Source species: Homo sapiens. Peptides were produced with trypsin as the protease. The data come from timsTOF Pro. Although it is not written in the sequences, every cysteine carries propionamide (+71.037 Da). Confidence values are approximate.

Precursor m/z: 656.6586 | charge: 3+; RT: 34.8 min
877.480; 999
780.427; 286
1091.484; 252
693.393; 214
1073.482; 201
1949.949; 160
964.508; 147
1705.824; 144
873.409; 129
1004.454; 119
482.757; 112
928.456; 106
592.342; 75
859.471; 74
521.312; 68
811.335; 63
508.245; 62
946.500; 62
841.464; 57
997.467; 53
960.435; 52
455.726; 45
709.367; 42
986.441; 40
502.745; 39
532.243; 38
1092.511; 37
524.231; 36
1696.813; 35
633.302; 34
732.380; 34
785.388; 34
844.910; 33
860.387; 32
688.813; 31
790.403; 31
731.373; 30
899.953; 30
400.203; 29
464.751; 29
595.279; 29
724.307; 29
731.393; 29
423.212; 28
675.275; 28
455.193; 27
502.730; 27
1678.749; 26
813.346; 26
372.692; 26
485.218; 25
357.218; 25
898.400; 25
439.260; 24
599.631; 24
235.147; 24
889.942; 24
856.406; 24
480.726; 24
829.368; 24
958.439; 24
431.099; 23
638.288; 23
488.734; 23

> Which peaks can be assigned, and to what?
235.147 a2 | 357.218 y3-NH3 | 400.203 b3 | 482.757 y9^2 | 502.730 b8^2 | 521.312 y4 | 592.342 y5 | 638.288 b11^2 | 688.813 b12^2 | 693.393 y6 | 780.427 y7 | 844.910 y15-NH3^2 | 859.471 y8-H2O | 873.409 b7 | 877.480 y8 | 946.500 y9-H2O | 964.508 y9 | 986.441 b8-H2O | 1004.454 b8 | 1073.482 b9-H2O | 1091.484 b9 | 1705.824 y15

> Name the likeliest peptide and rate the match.
1. YVHKDETMSPSTAFQVK (confidence 0.99)

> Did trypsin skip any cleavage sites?
1: after K4.

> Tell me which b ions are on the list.
b3, b7, b8, b9, b11 and b12.

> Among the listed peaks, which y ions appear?
y4, y5, y6, y7, y8, y9 and y15.

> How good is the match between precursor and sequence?
Computed m/z 656.6559, giving +4.1 ppm error.